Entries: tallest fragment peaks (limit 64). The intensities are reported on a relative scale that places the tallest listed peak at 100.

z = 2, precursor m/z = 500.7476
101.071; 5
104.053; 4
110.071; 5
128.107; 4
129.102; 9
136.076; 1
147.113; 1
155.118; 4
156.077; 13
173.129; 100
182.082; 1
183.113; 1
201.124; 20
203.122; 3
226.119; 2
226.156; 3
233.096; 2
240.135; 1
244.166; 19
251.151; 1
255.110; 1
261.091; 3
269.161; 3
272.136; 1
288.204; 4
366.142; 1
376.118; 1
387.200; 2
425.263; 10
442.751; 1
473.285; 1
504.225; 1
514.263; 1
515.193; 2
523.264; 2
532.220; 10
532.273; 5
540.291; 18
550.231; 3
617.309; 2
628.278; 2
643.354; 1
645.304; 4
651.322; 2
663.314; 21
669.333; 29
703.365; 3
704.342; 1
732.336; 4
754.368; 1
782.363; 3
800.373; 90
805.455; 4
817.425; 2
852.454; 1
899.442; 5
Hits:
#1 TVMEDRLH, 99%
Chemical formula: C41H69N13O14S
Precursor error: -0.1 ppm
Intensity explained: 74%
Bonds covered: 7 of 7
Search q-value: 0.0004
Protein match: Synaptonemal complex protein 4 (syp-4, Q9N5K3)
Residues: 87-94
Taxon: Caenorhabditis elegans
Precursor neutral mass: 999.481 Da
Specificity: one end was not made by the enzyme
Ions assigned:
| m/z | ion |
|---|---|
| 173.129 | a2 |
| 800.373 | y6 |
| 669.333 | y5 |
| 201.124 | b2 |
| 540.291 | y4 |
| 156.077 | y1 |
| 532.220 | MEDR internal |
| 425.263 | y3 |
| 110.071 | H immonium |
| 899.442 | y7 |
| 732.336 | b6 |
| 104.053 | M immonium |
| 269.161 | y2 |
| 261.091 | ME internal |
| 782.363 | y6-H2O |
| 233.096 | ME-CO internal |
| 651.322 | y5-H2O |
| 523.264 | y4-NH3 |
| 251.151 | y2-H2O |
| 514.263 | EDRL internal |
| 272.136 | DR internal |
| 704.342 | a6 |
| 376.118 | MED internal |
| 183.113 | b2-H2O |

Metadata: The biological material was derived from Caenorhabditis elegans. Conditions of this sample: strain: syp-4::ha(ie29); gfp::cosa-1(meIs8); genotype: HA-tagged SYP-4, GFP-tagged COSA-1; material: meiotic nuclei from germline; time: young adult (48 hours after L1); medium: peptone-enriched nematode growth medium with E. coli OP50; treatment: bait: anti-HA antibody (SYP-4::HA); extract: anti-HA immunoprecipitation, in-gel digestion. Protein digestion was performed with chymotrypsin.